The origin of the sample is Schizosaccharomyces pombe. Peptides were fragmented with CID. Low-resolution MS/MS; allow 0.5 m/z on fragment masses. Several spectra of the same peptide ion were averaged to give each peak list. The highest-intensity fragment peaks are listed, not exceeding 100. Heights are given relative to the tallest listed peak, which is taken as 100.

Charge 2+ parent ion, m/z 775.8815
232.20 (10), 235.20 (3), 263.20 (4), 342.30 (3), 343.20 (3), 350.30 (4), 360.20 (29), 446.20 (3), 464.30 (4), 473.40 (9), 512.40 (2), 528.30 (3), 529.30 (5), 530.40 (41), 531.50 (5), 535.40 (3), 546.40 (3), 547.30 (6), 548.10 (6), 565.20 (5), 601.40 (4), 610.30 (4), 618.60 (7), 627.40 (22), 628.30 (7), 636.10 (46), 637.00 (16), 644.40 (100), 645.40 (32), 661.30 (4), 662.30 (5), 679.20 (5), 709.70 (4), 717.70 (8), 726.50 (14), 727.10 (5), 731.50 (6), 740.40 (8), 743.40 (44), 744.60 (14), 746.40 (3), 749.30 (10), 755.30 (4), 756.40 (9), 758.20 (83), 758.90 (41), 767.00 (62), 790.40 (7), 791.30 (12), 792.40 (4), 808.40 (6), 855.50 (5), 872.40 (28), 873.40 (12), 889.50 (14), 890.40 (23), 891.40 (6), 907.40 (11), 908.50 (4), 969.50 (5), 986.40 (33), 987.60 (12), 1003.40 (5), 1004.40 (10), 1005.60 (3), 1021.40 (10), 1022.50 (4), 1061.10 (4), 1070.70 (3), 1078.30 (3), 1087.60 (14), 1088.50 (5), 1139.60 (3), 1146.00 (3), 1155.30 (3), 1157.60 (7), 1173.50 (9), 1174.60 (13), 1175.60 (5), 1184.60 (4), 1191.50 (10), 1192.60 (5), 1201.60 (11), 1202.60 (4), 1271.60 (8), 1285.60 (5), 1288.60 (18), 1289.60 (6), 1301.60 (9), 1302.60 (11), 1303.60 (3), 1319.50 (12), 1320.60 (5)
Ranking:
- VYSNTNEVNGLQGR	99%
Modifications: none; Chemical formula: C64H103N21O24; Share of listed intensity explained: 72%; Bond coverage: 11 of 13; Source protein: Ergosterol biosynthetic protein 28 (erg28, O74820); Protein positions: 41-54
Explained peaks:
- y2, 232.20
- a2, 235.20
- b2, 263.20
- y3-NH3, 343.20
- b3, 350.30
- y3, 360.20
- b4-H2O, 446.20
- b4, 464.30
- y4, 473.40
- y5, 530.40
- y5 isotope, 531.50
- b5-H2O, 547.30
- b5, 565.20
- y6-NH3, 627.40
- y6-NH3 isotope, 628.30
- y6, 644.40
- y6 isotope, 645.40
- b6-H2O, 661.30
- b6-NH3, 662.30
- b6, 679.20
- y13(2+) or y7-NH3, 726.50
- y7, 743.40
- y7 isotope, 744.60
- prec-H2O(2+), 767.00
- b7-H2O, 790.40
- b7-NH3, 791.30
- b7-NH3 isotope, 792.40
- b7, 808.40
- y8-NH3, 855.50
- y8, 872.40
- y8 isotope, 873.40
- b8-H2O, 889.50
- b8-NH3, 890.40
- b8-NH3 isotope, 891.40
- b8, 907.40
- b8 isotope, 908.50
- y9-NH3, 969.50
- y9, 986.40
- y9 isotope, 987.60
- b9-H2O, 1003.40
- b9-NH3, 1004.40
- b9-NH3 isotope, 1005.60
- b9, 1021.40
- b9 isotope, 1022.50
- y10, 1087.60
- y10 isotope, 1088.50
- b11-H2O, 1173.50
- b11-NH3, 1174.60
- b11-NH3 isotope, 1175.60
- y11-NH3, 1184.60
- b11, 1191.50
- b11 isotope, 1192.60
- y11, 1201.60
- y11 isotope, 1202.60
- y12-NH3, 1271.60
- y12, 1288.60
- y12 isotope, 1289.60
- b12-H2O, 1301.60
- b12-NH3, 1302.60
- b12-NH3 isotope, 1303.60
- b12, 1319.50
- b12 isotope, 1320.60